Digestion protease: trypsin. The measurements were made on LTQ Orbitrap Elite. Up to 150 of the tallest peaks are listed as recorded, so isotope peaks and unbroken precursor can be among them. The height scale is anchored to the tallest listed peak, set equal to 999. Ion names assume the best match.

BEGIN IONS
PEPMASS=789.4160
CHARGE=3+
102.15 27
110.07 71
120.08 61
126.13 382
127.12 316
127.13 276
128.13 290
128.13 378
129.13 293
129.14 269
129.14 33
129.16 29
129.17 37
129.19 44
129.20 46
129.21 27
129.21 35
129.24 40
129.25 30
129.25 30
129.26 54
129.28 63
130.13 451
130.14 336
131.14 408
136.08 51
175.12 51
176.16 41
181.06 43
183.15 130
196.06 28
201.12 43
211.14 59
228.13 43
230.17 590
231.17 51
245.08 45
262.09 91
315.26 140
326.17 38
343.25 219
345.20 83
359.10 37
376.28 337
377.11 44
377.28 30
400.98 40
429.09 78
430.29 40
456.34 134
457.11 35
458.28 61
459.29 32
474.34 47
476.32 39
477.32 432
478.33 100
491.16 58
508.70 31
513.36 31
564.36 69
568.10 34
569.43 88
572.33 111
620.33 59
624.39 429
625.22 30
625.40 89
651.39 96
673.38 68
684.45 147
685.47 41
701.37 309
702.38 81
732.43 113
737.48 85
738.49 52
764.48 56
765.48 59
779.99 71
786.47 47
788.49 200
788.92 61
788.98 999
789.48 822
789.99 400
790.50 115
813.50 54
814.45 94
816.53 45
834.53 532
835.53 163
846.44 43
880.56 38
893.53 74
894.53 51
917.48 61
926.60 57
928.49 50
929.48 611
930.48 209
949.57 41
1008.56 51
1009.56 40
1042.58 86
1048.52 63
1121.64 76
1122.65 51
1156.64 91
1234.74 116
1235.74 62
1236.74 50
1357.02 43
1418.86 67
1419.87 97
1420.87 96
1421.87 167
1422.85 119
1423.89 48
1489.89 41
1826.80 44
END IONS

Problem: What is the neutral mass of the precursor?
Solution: 2365.226 Da, i.e. (m/z − 1.00728) × 3.

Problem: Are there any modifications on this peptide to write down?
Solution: Yes, as follows: a TMT 6/10/11-plex tag on the N-terminus, oxidation on M9 and a TMT 6/10/11-plex tag on K16.

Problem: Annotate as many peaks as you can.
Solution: imm F at 120.08; reporter at 126.13; reporter at 127.12; reporter at 127.13; reporter at 128.13; reporter at 128.13; reporter at 129.13; reporter at 129.14; reporter at 129.14; reporter at 130.13; reporter at 130.14; reporter at 131.14; int(PL-28) at 183.15; int(PL) at 211.14; int(IN) at 228.13; cleaved tag at 230.17; cleaved tag isotope at 231.17; int(NM(ox)) at 262.09; int(DPL) at 326.17; b1 at 345.20; y1 at 376.28; int(M(ox)ND) at 377.11; y1 isotope at 377.28; a2 at 430.29; b2 at 458.28; b2 isotope at 459.29; y2 at 477.32; y2 isotope at 478.33; b3 at 572.33; y3 at 624.39; y3 isotope at 625.40; b4 at 701.37; b5 at 814.45; y5 at 834.53; y5 isotope at 835.53; b6 at 929.48; b6 isotope at 930.48

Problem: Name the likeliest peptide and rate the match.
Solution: (tmt)-DINEIDINM(ox)NDPLFTK(tmt)
How sure: secure, 99%

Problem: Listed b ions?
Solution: b1, b2, b3, b4, b5 and b6.

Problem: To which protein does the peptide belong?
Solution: Neuroendocrine convertase 2 (Pcsk2, P28841), residues 112 to 127.